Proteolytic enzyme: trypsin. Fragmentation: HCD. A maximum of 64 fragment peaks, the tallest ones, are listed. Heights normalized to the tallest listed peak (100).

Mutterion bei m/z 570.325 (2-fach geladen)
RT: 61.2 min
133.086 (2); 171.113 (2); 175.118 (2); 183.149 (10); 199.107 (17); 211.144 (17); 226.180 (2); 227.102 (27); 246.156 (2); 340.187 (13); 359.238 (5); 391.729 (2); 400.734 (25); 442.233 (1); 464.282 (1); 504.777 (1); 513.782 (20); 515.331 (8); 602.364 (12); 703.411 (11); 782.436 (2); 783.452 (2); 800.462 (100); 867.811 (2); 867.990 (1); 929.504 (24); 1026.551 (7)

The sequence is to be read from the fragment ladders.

The precursor, m/z 570.325 with charge state 2+, has neutral mass 1138.635 Da.

From the C-terminus, the y series, with water plus one proton (19.018) as its origin:
y1 175.118: +156.100 = R
y2 246.156: +71.038 = A
y3 359.238: +113.082 = L/I
y ion 515.331: +156.093 = a mass that would fit R, or G + V
y ion 602.364: +87.033 = S
y ion 703.411: +101.047 = T
y ion 800.462: +97.051 = P
y ion 929.504: +129.042 = E
y ion 1026.551: +97.047 = P
From: last y ion; to: whole peptide (MH+); difference: 113.09 = L/I

Stepping through the b ions from the N-terminus, beginning from a proton (1.007):
b2 211.144: +210.137 = a mass that would fit L/I + P
b3 340.187: +129.043 = E

Partial sequence: LPEPTS<156.093>LAR. L = Leu or Ile.

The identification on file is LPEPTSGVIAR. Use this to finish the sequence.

156.093 Da is GV, whose residues add up to 156.090.
The whole peptide comes to 1138.635 Da, against 1138.635 measured.

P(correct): 0.99
Ions assigned: y1 = 175.118; y2 = 246.156; y3 = 359.238; y5 = 515.331; y6 = 602.364; y7 = 703.411; y8 = 800.462; y8 2+ = 400.734; y9 = 929.504; y10 = 1026.551; y10 2+ = 513.782; b2 = 211.144; b3 = 340.187; y8-H2O 2+ = 391.729; y10-H2O 2+ = 504.777; a2 = 183.149; PT-CO internal = 171.113; PT internal = 199.107; PE internal = 227.102